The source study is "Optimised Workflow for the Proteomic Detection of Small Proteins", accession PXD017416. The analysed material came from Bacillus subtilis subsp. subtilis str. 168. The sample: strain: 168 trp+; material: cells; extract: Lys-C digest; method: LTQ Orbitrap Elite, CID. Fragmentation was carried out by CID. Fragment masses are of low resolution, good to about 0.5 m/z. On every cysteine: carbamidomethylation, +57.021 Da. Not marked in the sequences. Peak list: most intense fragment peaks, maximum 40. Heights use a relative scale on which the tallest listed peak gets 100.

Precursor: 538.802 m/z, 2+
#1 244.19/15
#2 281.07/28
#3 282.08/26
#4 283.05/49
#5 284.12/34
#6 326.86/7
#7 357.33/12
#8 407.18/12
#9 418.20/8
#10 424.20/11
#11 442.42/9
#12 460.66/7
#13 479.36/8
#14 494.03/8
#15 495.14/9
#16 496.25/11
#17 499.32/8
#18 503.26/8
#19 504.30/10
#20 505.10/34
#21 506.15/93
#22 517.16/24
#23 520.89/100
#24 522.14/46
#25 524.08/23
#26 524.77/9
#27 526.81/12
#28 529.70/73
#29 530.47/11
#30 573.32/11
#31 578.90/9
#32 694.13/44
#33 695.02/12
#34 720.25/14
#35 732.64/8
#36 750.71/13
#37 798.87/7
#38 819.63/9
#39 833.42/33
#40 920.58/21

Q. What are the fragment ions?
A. y2 244.19; y3 357.33; y4 504.30; y6 732.64; y7 819.63; y8 920.58; y8(2+) 460.66; b5 573.32; b6 720.25; b7 833.42; p-H2O(2+) 529.70

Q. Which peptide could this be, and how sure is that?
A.
1. (carb)-ITSDIFIPK - 90%